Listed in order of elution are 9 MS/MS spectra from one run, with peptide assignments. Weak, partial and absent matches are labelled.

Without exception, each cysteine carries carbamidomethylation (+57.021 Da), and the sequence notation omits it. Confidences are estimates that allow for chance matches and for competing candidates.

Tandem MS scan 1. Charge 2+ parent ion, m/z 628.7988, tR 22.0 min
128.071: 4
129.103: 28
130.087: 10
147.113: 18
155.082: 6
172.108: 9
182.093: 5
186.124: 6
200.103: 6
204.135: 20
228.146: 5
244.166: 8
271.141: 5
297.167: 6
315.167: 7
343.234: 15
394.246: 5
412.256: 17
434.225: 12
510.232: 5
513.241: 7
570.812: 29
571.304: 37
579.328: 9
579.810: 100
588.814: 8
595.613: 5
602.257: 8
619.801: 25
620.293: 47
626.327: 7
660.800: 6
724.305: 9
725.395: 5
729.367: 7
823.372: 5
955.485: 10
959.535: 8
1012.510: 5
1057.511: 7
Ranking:
#1 RAS(+79.97)SEIVTEGK (0.70)
#2 RASS(+79.97)EIVTEGK (0.25)
These differ only in where the modification sits.
Peak labels under the best match:
* 147.11 = y1+ +K
* 204.14 = y2+ +G
* 434.23 = y4+ +TE
* 228.15 = b2+ +RA
* 724.31 = b6+
* 823.37 = b7+ +V
* 129.10 = y1-H2O+
* 130.09 = y1-NH3+
* 186.12 = y2-H2O+
* 315.17 = y3-H2O+
* 297.17 = b3-H3PO4+
* 513.24 = b5-H3PO4+
* 626.33 = b6-H3PO4+
* 725.40 = b7-H3PO4+
* 955.49 = b9-H3PO4+
* 1012.51 = b10-H3PO4+
* 579.81 = prec-H3PO4++

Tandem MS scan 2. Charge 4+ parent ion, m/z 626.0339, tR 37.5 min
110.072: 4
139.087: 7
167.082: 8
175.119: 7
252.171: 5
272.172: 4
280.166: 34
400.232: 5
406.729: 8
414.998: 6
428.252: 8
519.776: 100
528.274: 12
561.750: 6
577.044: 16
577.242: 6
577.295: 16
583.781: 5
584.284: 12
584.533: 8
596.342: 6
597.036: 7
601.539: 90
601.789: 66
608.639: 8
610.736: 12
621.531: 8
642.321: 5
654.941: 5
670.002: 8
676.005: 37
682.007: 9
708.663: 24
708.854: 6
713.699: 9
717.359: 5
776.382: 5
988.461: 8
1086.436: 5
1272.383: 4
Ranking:
#1 S(+79.97)PITTNHRPS(+79.97)PDPEQQRPQR (0.85)
Peak labels:
* 175.12 = y1+ +R
* 400.23 = y3+ +PQ
* 406.73 = y6++ +QQR
* 519.78 = y8++ +PE
* 577.30 = y9++ +D
* 708.66 = y17+++
* 584.28 = y19++++ +PI
* 708.85 = y12-H3PO4++
* 167.08 = b2-H3PO4+
* 280.17 = b3-H3PO4+
* 601.54 = prec-H3PO4++++
* 621.53 = prec-H2O++++
* 110.07 = Imm-H
* 584.53 = y19++++ 13C
* 601.79 = prec-H3PO4++++ 13C

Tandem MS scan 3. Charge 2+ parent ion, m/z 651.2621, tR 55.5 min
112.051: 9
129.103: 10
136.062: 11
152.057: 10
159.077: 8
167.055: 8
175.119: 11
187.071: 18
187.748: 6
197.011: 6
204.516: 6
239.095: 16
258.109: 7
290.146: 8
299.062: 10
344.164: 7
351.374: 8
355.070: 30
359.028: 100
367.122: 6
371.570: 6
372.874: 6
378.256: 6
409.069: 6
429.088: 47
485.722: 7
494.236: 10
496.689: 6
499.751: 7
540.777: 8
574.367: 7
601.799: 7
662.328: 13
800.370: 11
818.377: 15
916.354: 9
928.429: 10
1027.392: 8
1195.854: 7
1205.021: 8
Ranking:
#1 DAAQSS(+79.97)PAFGDR (0.80)
#2 DAAQS(+79.97)SPAFGDR (0.20)
These differ only in where the modification sits.
Peak labels under the best match:
* 175.12 = y1+ +R
* 290.15 = y2+ +D
* 494.24 = y4+ +FG
* 662.33 = y6+ +PA
* 916.35 = y8+ +SS(+79.97)
* 187.07 = b2+ +DA
* 258.11 = b3+ +A
* 818.38 = y8-H3PO4+
* 1027.39 = y9-NH3+
* 159.08 = a2+

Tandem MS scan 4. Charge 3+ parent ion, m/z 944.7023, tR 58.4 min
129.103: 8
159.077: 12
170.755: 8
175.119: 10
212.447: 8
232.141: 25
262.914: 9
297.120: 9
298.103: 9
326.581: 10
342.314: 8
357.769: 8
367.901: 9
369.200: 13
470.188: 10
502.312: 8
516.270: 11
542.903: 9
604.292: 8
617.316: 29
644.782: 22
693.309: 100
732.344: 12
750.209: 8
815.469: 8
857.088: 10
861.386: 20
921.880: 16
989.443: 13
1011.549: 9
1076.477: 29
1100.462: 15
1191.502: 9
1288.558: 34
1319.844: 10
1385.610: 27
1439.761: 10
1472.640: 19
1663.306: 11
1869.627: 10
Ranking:
#1 GTSDSSSGNVS(+79.97)EGDSPPDSQEDTFHGR (0.80)
#2 GTSDSSSGNVSEGDS(+79.97)PPDSQEDTFHGR (0.15)
These differ only in where the modification sits.
Peak labels under the best match:
* 175.12 = y1+ +R
* 232.14 = y2+ +G
* 369.20 = y3+ +H
* 516.27 = y4+ +F
* 617.32 = y5+ +T
* 732.34 = y6+ +D
* 861.39 = y7+ +E
* 989.44 = y8+ +Q
* 1076.48 = y9+ +S
* 1191.50 = y10+ +D
* 1288.56 = y11+ +P
* 644.78 = y11++
* 1385.61 = y12+ +P
* 693.31 = y12++
* 1472.64 = y13+ +S
* 159.08 = b2+ +GT
* 921.88 = y17-H3PO4++
* 1100.46 = y21-H3PO4++

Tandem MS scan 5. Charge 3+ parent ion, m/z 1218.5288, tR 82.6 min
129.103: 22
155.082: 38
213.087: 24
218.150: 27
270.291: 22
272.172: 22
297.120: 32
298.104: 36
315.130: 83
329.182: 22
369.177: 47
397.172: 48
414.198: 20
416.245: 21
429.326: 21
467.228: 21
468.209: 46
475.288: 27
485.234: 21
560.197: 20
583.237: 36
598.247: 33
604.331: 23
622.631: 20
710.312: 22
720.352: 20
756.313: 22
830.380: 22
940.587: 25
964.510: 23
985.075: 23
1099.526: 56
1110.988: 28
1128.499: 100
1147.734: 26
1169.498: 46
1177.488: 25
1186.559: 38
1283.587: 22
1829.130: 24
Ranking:
#1 QADVADQQTTELPAENGETENQSPAS(+79.97)EEEKEAK (0.90)
Peak labels:
* 218.15 = y2+ +AK
* 475.29 = y4+ +KE
* 604.33 = y5+ +E
* 1177.49 = y21++
* 315.13 = b3+ +QAD
* 414.20 = b4+ +V
* 485.23 = b5+ +A
* 129.10 = y1-H2O+
* 329.18 = y3-H2O+
* 1099.53 = y10-H3PO4+
* 1186.56 = y11-H3PO4+
* 1128.50 = y21-H3PO4++
* 297.12 = b3-H2O+
* 298.10 = b3-NH3+
* 397.17 = b4-NH3+
* 467.23 = b5-H2O+
* 468.21 = b5-NH3+
* 583.24 = b6-NH3+
* 710.31 = b7-H2O+
* 1169.50 = b11-H2O+
* 1283.59 = b12-NH3+
* 598.25 = internal PAENGE

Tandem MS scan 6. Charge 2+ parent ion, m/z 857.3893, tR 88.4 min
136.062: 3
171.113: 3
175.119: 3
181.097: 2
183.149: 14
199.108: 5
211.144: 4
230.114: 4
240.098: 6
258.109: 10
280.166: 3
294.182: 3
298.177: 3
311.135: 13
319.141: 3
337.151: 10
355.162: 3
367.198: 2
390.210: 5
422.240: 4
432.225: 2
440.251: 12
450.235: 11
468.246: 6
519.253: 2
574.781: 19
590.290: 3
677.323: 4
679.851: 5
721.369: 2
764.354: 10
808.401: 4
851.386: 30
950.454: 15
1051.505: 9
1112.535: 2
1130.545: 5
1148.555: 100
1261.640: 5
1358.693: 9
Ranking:
#1 SST(+79.97)PLPTVSSSAENTR (0.85)
#2 SS(+79.97)TPLPTVSSSAENTR (0.05)
These differ only in where the modification sits.
Peak labels under the best match:
* 175.12 = y1+ +R
* 390.21 = y3+ +NT
* 519.25 = y4+ +E
* 590.29 = y5+ +A
* 677.32 = y6+ +S
* 764.35 = y7+ +S
* 851.39 = y8+ +S
* 950.45 = y9+ +V
* 1051.51 = y10+ +T
* 1148.56 = y11+ +P
* 574.78 = y11++
* 1261.64 = y12+ +L
* 1358.69 = y13+ +P
* 679.85 = y13++
* 1130.55 = y11-H2O+
* 721.37 = y14-H3PO4++
* 258.11 = b3-H3PO4+
* 355.16 = b4-H3PO4+
* 468.25 = b5-H3PO4+
* 808.40 = prec-H3PO4++
* 171.11 = internal PT-CO
* 181.10 = internal PT-H2O
* 183.15 = internal PL-CO
* 199.11 = internal PT
* 211.14 = internal PL
* 280.17 = internal PTV-H2O
* 298.18 = internal PTV

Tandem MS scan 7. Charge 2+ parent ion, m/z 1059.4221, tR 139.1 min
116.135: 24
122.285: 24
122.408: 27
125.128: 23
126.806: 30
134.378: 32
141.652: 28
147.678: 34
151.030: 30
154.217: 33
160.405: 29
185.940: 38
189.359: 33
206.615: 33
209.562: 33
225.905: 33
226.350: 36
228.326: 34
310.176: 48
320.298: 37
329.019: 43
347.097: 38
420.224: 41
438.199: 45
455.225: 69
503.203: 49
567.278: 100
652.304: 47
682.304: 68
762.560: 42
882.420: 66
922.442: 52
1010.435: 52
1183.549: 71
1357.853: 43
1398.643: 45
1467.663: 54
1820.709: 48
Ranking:
#1 TGS(+79.97)NIS(+79.97)GASSDVSLDEQYK (0.60)
#2 T(+79.97)GSNIS(+79.97)GASSDVSLDEQYK (0.20)
These differ only in where the modification sits.
Peak labels under the best match:
* 310.18 = y2+ +YK
* 567.28 = y4+ +EQ
* 682.30 = y5+ +D
* 882.42 = y7+ +SL
* 1183.55 = y10+ +SDV
* 1398.64 = y13+ +GAS
* 420.22 = y3-H2O+
* 1467.66 = y14-H3PO4+
* 455.23 = b5-H3PO4+
* 1010.44 = prec-H3PO4++

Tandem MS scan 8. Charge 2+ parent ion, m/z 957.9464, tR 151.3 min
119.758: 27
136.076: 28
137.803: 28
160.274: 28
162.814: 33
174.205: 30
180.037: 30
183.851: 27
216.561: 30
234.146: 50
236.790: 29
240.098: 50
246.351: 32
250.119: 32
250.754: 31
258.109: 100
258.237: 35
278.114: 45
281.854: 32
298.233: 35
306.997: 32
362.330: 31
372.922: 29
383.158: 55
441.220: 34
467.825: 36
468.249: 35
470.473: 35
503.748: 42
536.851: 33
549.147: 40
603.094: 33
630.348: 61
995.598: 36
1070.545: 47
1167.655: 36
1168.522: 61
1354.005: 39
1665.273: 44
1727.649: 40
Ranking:
#1 EQVYNISINGS(+79.97)PLADSK (0.70)
#2 EQVYNIS(+79.97)INGSPLADSK (0.20)
These differ only in where the modification sits.
Peak labels under the best match:
* 234.15 = y2+ +SK
* 630.35 = y6+
* 1168.52 = y11+
* 258.11 = b2+ +EQ
* 1070.55 = y11-H3PO4+
* 240.10 = b2-H2O+
* 136.08 = Imm-Y

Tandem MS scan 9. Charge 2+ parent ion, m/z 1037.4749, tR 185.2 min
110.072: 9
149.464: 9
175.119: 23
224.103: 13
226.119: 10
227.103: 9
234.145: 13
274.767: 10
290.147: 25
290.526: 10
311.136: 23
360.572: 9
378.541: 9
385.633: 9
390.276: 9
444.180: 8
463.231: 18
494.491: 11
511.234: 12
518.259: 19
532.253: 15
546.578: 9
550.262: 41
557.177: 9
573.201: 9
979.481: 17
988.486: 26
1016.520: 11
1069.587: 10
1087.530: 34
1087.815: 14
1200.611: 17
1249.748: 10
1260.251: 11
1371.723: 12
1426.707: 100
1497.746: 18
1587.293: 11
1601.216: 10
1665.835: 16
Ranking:
#1 S(+79.97)PGSPAAPELPIETELDDR (0.85)
#2 SPGS(+79.97)PAAPELPIETELDDR (0.15)
These differ only in where the modification sits.
Peak labels under the best match:
* 175.12 = y1+ +R
* 290.15 = y2+ +D
* 518.26 = y4+ +LD
* 1087.53 = y9+
* 1200.61 = y10+ +L
* 1426.71 = y12+ +PE
* 1497.75 = y13+ +A
* 1665.84 = y15+ +PA
* 224.10 = b3-H3PO4+
* 311.14 = b4-H3PO4+
* 550.26 = b7-H3PO4+
* 988.49 = prec-H3PO4++
* 227.10 = internal PE

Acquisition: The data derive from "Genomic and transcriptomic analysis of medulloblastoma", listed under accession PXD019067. Source species: Mus musculus. Recorded for this sample: material: cerebellar neural progenitor cells (primary culture); extract: phosphopeptides. The proteins had been digested by trypsin. The mass spectrometer used for acquisition was LTQ Orbitrap Elite.